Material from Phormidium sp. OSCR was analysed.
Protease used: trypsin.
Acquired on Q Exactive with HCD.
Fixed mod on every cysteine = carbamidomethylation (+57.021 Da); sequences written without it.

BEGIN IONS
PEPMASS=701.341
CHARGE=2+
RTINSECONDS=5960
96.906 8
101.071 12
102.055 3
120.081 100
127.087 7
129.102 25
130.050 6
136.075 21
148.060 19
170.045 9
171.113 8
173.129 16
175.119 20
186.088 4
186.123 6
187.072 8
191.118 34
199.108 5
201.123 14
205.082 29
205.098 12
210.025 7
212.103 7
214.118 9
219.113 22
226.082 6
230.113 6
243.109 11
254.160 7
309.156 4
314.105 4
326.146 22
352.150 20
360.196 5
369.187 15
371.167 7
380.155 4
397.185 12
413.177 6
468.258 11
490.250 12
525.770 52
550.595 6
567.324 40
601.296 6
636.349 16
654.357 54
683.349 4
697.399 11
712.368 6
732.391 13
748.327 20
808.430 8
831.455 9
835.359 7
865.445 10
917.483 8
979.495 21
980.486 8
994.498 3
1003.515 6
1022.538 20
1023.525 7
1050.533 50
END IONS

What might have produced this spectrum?
RPDVVSPGGNAFGE
ID confidence: 0.99

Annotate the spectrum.
- E immonium, 102.055
- F immonium, 120.081
- y1-H2O, 130.050
- y1, 148.060
- internal NA, 186.088
- y2-H2O, 187.072
- internal AF-CO, 191.118
- y2, 205.082
- internal FG, 205.098
- internal PGG, 212.103
- internal AF, 219.113
- internal GNA, 243.109
- b2, 254.160
- internal PGGN, 326.146
- y3, 352.150
- b3, 369.187
- internal PGGNA, 397.185
- b4, 468.258
- b10^2, 490.250
- b11^2, 525.770
- b5, 567.324
- b6-H2O, 636.349
- b6, 654.357
- y8, 748.327
- b8, 808.430
- y9, 835.359
- b9, 865.445
- b10, 979.495
- a11, 1022.538
- b11, 1050.533

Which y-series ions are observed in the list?
y1, y2, y3, y8 and y9.

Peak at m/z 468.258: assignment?
m/z 468.258 corresponds to b4, i.e. the first 4 residues (RPDV), charge 1+.